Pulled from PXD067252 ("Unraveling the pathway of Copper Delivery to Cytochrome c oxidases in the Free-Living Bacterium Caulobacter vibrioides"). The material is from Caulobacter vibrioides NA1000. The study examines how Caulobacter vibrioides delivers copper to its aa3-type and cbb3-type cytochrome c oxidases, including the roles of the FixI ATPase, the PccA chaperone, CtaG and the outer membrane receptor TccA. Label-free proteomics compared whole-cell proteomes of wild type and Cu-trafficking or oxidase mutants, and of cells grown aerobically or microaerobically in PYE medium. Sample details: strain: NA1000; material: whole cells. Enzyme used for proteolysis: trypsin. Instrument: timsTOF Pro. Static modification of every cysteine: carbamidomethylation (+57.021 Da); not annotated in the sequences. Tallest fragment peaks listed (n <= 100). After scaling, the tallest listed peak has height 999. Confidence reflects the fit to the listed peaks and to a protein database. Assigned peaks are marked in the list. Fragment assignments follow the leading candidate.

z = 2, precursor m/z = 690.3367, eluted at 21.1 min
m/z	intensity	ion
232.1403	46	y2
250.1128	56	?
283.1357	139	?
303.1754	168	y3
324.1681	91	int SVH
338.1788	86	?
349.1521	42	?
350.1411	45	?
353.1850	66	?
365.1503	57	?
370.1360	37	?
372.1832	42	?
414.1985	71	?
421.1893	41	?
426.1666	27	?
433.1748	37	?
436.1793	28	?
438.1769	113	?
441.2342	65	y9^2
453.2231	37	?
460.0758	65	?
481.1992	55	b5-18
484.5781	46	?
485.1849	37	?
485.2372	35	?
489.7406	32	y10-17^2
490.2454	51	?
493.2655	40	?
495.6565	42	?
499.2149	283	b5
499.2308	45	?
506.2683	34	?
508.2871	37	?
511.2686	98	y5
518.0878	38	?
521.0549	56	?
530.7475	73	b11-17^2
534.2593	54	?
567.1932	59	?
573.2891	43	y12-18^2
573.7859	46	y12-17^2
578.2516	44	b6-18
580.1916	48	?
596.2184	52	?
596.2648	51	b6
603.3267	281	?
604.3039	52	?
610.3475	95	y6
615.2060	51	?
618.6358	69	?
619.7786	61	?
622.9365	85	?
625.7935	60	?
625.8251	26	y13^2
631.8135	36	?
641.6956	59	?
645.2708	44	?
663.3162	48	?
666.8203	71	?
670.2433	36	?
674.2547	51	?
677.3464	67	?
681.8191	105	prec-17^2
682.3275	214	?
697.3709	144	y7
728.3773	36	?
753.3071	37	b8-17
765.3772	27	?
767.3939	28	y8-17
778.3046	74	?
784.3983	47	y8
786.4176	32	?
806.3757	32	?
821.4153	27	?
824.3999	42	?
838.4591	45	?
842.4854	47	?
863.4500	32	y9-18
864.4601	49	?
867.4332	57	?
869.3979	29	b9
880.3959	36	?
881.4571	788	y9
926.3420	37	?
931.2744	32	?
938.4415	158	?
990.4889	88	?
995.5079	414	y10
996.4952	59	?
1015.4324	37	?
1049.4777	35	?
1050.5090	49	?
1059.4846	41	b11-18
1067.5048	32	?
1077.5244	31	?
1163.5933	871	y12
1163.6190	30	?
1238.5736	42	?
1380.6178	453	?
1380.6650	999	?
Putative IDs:
1. ESPANPSSVHAAGR [99%]
Modified residues: none
Calculated monoisotopic mass: 1378.6589 Da
Mass error: -0.1 ppm
Bond coverage: 10 of 13
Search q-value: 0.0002
Protein's organism: Caulobacter vibrioides
Specificity: one end was not made by the enzyme